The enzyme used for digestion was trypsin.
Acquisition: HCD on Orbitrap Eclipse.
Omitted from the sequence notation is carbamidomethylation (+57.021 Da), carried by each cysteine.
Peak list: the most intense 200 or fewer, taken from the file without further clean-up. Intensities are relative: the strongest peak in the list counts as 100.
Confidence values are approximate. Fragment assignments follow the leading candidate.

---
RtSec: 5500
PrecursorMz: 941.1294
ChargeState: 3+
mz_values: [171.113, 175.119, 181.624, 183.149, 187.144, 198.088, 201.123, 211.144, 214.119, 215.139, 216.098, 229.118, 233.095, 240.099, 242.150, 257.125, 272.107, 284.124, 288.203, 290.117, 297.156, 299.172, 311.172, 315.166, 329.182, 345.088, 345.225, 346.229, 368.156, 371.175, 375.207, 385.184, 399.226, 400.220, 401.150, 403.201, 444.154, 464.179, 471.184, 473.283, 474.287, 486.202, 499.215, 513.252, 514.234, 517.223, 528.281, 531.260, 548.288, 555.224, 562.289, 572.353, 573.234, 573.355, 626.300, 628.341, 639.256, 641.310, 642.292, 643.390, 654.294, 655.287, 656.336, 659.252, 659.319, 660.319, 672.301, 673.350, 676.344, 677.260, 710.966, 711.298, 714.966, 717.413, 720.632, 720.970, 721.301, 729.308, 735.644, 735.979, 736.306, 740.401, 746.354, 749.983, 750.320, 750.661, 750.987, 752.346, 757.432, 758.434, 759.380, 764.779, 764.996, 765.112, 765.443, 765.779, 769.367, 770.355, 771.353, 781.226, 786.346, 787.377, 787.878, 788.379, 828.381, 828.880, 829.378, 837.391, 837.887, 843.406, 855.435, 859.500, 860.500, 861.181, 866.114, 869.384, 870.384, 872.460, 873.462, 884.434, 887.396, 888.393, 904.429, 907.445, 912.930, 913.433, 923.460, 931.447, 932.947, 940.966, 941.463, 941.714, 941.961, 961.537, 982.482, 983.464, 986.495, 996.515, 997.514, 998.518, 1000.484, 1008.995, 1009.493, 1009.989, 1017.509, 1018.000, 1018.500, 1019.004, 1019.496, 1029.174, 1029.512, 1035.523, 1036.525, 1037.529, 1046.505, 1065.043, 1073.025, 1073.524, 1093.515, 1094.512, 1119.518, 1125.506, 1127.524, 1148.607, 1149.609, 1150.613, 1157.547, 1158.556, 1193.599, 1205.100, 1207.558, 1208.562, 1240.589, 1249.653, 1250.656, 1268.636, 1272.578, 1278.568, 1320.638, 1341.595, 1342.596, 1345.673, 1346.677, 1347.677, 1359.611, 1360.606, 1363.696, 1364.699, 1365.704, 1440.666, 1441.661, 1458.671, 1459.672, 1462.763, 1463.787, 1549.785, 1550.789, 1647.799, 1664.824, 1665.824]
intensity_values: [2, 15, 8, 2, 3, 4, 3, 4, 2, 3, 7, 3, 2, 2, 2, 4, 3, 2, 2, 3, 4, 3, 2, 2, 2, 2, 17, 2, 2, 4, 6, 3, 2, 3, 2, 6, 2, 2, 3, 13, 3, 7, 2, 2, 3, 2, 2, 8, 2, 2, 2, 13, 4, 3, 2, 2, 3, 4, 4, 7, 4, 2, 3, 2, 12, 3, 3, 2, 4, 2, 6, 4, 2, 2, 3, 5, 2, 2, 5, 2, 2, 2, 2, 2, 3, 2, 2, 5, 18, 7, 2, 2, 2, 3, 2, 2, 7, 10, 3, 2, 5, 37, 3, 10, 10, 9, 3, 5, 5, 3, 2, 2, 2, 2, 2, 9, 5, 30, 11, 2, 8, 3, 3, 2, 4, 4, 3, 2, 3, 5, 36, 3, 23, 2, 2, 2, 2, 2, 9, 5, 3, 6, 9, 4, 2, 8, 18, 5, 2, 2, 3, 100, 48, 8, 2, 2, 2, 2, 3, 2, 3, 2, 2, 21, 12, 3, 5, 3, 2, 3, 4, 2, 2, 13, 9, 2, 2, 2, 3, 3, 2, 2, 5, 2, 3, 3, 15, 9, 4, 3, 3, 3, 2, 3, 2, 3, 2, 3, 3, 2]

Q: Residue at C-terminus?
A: R, that is, arginine.

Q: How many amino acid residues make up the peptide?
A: 25 residues in total.

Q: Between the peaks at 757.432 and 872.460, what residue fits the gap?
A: A residue mass of 115.027, that of aspartate (D), matches the observed gap of 115.028.

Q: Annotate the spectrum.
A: 175.119 [y1]; 288.203 [y2]; 345.225 [y3]; 473.283 [y4]; 572.353 [y5]; 643.390 [y6]; 757.432 [y7]; 872.460 [y8]; 1035.523 [y9]; 1148.607 [y10]; 1249.653 [y11]; 1363.696 [y12]; 1462.763 [y13]; 1549.785 [y14]; 1664.824 [y15]; 912.930 [y16^2+]; 1018.000 [y18^2+]; 1345.673 [y24^2+]; 233.095 [b2]; 290.117 [b3]; 403.201 [b4]; 531.260 [b5]; 659.319 [b6]; 787.377 [b7]; 884.434 [b8]; 997.514 [b9]; 1157.547 [b10]; 1272.578 [b11]; 1359.611 [b12]; 1458.671 [b13]; 740.401 [y7-17]; 855.435 [y8-17]; 1017.509 [y9-18]; 1018.500 [y9-17]; 1346.677 [y12-17]; 673.350 [y12-18^2+]; 1647.799 [y15-17]; 1008.995 [y18-18^2+]; 1009.493 [y18-17^2+]; 1073.025 [y19-18^2+]; 272.107 [b3-18]; 513.252 [b5-18]; 514.234 [b5-17]; 641.310 [b6-18]; 642.292 [b6-17]; 769.367 [b7-18]; 770.355 [b7-17]; 1341.595 [b12-18]; 1440.666 [b13-18]; 375.207 [a4]; 759.380 [a7]; 171.113 [int GL]; 183.149 [int PL-28]; 187.144 [int TI-28]; 198.088 [int NT-18]; 211.144 [int PL]; 214.119 [int VN]; 215.139 [int TI]; 216.098 [int NT]; 242.150 [int LQ]; 257.125 [int QQ]; 297.156 [int VNT-18]; 299.172 [int GLQ]; 311.172 [int NTI-18]; 315.166 [int VNT]; 329.182 [int NTI]; 371.175 [int PLC]; 385.184 [int QQQ]; 400.220 [int TGLQ]; 464.179 [int YDNA]; 486.202 [int PLCN[Deamidated]]; 573.234 [int PLCN[Deamidated]S]; 672.301 [int PLCN[Deamidated]SV]; 346.229 [y3 iso1]; 474.287 [y4 iso1]; 573.355 [y5 iso1]; 660.319 [b6 iso1]; 758.434 [y7 iso1]; 771.353 [b7-17 iso1]; 788.379 [b7 iso1]; 873.462 [y8 iso1]; 913.433 [y16^2+ iso1]; 998.518 [b9 iso1]; 1009.989 [y18-17^2+ iso1]; 1019.496 [y9-17 iso1]; 1036.525 [y9 iso1]; 1037.529 [y9 iso2]; 1073.524 [y19-18^2+ iso1]; 1149.609 [y10 iso1]; 1150.613 [y10 iso2]; 1158.556 [b10 iso1]; 1250.656 [y11 iso1]; 1342.596 [b12-18 iso1]; 1347.677 [y12-17 iso1]; 1360.606 [b12 iso1]; 1364.699 [y12 iso1]; 1365.704 [y12 iso2]; 1441.661 [b13-18 iso1]; 1459.672 [b13 iso1]; 1550.789 [y14 iso1]; 1665.824 [y15 iso1]

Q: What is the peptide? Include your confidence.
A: MTGLQQQPLCN[Deamidated]SVNTIYDNAVQGLR
Estimated confidence: firm
Alternative assignments: none close

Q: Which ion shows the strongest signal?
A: The signal at m/z 1035.523 corresponds to y9, namely the last 9 residues (YDNAVQGLR), charge 1+.

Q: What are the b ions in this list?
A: b2, b3, b4, b5, b6, b7, b8, b9, b10, b11, b12 and b13.

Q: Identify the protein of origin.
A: Leucine-rich repeat-containing protein 59 (H671_7g18386, A0A061I360), residues 354 to 378; number of other genes with the same peptide: 2.